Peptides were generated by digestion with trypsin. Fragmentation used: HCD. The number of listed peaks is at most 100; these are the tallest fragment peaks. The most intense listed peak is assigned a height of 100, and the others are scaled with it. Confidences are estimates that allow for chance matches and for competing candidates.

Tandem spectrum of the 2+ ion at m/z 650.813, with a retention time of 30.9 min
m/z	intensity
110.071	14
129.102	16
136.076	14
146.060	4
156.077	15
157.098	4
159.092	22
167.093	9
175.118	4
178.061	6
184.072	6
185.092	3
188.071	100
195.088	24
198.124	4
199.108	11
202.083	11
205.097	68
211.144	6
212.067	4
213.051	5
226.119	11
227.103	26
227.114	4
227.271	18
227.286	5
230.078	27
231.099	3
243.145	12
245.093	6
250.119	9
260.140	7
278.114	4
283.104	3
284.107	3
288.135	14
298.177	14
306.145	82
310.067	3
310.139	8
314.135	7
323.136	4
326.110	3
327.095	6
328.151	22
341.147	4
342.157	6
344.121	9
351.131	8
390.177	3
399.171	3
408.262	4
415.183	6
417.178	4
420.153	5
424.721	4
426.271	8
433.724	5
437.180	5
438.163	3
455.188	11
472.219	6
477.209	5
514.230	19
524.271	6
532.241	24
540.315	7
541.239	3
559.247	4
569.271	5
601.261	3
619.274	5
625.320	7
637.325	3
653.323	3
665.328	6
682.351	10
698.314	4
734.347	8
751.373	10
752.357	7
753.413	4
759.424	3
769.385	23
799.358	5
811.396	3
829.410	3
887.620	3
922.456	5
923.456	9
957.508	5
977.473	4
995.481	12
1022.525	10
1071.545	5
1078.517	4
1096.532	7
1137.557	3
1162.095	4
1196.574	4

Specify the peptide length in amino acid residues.
Residue count: 11.

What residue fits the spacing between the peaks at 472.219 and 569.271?
Peak-to-peak difference 97.052; matches proline (P), residue mass 97.053.

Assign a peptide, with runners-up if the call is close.
NDNKPLSPETW
Chance of being right: 0.99

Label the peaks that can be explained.
306.145 is y2 | 205.097 is y1 | 230.078 is b2 | 227.103 is int(PE) | 532.241 is y4 | 769.385 is b7 | 328.151 is int(PET) | 159.092 is immonium W | 514.230 is y4-18 | 298.177 is int(PLS) | 288.135 is y2-18 | 243.145 is int(NK) | 995.481 is b9 | 455.188 is b4-17 | 199.108 is int(PE-28) | 202.083 is a2 | 751.373 is b7-18 | 682.351 is b6 | 344.121 is b3 | 426.271 is int(KPLS) | 310.139 is int(PET-18) | 752.357 is b7-17 | 1096.532 is b10 | 314.135 is int(SPE) | 625.320 is int(PLSPET) | 665.328 is b6-17 | 524.271 is int(PLSPE) | 211.144 is int(PL) | 327.095 is b3-17 | 472.219 is b4 | 415.183 is int(SPET) | 1071.545 is y9 | 213.051 is b2-17 | 433.724 is b8(2+) | 569.271 is b5 | 619.274 is y5 | 957.508 is y8 | 212.067 is b2-18 | 157.098 is int(SP-28) | 1078.517 is b10-18 | 417.178 is y3-18 | 977.473 is b9-18 | 424.721 is b8-18(2+) | 811.396 is y7-18 | 231.099 is int(ET) | 601.261 is y5-18 | 326.110 is b3-18 | 185.092 is int(SP) | 829.410 is y7